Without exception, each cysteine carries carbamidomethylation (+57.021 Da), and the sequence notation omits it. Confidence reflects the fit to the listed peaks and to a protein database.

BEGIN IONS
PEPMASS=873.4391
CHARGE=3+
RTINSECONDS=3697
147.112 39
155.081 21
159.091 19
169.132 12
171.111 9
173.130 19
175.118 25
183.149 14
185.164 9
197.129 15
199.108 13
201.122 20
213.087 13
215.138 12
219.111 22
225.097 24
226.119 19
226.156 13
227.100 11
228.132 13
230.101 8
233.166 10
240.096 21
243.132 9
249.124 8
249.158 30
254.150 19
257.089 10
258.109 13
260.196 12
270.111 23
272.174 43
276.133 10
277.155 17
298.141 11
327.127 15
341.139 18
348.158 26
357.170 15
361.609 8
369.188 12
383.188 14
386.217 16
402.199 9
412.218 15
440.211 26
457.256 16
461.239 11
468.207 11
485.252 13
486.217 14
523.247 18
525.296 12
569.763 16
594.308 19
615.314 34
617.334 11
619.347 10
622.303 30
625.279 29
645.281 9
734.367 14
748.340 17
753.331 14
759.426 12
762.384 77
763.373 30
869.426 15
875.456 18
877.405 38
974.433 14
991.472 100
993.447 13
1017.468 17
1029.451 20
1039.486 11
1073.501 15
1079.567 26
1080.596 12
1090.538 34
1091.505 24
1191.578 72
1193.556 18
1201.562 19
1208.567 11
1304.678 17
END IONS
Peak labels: y_1 175.118; y_4-17^2+ 249.124; a_2 249.158; int. GPD 270.111; y_2 272.174; b_2 277.155; y_3-17 369.188; y_3 386.217; int. EQEV 486.217; y_5 615.314; b_5-18 645.281; y_6 762.384; b_7 875.456; y_7 877.405; y_8-17 974.433; y_8 991.472; y_9-17 1073.501; y_9 1090.538; y_10 1191.578; b_11 1201.562; y_11 1304.678
Possible sequences:
* YIEQEVIGPDGLITVNDFTQNPR: 0.99
Mods: none
Formula: C116H180N30O39
Calculated monoisotopic mass: 2617.3024 Da
Precursor error: -2.6 ppm
Cleavages seen: 13 of 22
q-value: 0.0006
Protein: Ropporin-1B (ROPN1B, Q9BZX4)
Taxon: Homo sapiens
Neutral mass: 2617.295 Da
Order not shown by the fragments: Y1-I2, E3-I7, G8-G11, T19-Q20

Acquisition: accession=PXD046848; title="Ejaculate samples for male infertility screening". Species of origin: Homo sapiens. Recorded for this sample: material: spermatozoa; clinical group: healthy normozoospermic fertile. Proteins were digested with trypsin. These spectra were measured on Q Exactive HF.